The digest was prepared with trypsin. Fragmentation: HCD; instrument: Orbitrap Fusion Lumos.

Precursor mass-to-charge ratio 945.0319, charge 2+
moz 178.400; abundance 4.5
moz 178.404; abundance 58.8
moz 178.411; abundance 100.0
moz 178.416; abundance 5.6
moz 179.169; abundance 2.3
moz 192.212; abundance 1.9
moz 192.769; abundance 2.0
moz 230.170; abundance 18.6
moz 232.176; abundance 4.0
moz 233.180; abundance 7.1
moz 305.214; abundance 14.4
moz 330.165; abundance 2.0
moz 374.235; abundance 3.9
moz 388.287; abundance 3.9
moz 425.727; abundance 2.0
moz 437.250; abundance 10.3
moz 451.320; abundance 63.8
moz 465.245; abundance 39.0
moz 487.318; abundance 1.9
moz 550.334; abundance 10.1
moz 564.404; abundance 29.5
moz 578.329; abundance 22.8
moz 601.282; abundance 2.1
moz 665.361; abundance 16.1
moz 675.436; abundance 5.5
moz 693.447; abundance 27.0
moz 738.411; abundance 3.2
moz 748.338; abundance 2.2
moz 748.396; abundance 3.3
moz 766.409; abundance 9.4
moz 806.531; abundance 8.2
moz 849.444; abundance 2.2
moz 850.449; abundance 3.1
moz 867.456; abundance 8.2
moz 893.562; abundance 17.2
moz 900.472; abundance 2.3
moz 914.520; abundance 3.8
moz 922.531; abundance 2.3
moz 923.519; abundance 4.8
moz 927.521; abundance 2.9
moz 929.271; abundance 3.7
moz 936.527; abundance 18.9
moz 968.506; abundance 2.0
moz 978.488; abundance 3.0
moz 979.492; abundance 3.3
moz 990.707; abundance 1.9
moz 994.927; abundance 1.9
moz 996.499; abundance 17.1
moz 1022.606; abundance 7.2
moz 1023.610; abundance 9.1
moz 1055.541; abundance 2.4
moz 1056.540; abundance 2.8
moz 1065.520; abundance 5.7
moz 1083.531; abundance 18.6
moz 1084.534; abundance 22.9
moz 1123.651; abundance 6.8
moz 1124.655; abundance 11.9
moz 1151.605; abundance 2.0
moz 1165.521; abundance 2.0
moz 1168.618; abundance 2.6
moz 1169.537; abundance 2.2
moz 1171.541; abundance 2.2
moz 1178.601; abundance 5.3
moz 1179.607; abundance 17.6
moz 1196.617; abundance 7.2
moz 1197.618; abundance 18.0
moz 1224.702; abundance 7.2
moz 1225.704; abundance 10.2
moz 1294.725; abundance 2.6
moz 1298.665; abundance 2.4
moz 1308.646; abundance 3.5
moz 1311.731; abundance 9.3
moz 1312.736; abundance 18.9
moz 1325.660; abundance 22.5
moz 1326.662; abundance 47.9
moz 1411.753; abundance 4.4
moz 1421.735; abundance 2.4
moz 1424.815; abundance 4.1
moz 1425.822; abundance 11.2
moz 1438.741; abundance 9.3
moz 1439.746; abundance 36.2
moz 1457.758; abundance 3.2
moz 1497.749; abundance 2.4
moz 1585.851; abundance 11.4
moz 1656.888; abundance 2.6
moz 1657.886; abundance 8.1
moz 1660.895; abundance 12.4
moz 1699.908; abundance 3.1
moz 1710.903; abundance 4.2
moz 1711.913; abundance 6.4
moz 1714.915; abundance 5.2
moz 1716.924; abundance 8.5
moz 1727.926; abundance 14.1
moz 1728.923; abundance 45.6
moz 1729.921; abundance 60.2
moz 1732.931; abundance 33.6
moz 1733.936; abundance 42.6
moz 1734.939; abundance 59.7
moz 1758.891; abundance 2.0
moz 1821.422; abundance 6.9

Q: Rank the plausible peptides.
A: [TMTpro]-C[Carbamidomethyl]ISTTESIEIK[TMTpro] (high)

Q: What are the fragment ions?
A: 451.320 = y(1); 564.404 = y(2); 693.447 = y(3); 806.531 = y(4); 893.562 = y(5); 1022.606 = y(6); 1123.651 = y(7); 1224.702 = y(8); 1311.731 = y(9); 1424.815 = y(10); 465.245 = b(1); 578.329 = b(2); 665.361 = b(3); 766.409 = b(4); 867.456 = b(5); 996.499 = b(6); 1083.531 = b(7); 1196.617 = b(8); 1325.660 = b(9); 1438.741 = b(10); 675.436 = y(3)-H2O; 748.396 = b(4)-H2O; 849.444 = b(5)-H2O; 978.488 = b(6)-H2O; 1065.520 = b(7)-H2O; 1178.601 = b(8)-H2O; 437.250 = a(1); 550.334 = a(2); 738.411 = a(4); 968.506 = a(6); 1055.541 = a(7); 1168.618 = a(8); 330.165 = int ESI; 305.214 = intact tag; 979.492 = b(6)-H2O 13C; 1023.610 = y(6) 13C; 1056.540 = a(7) 13C; 1084.534 = b(7) 13C; 1225.704 = y(8) 13C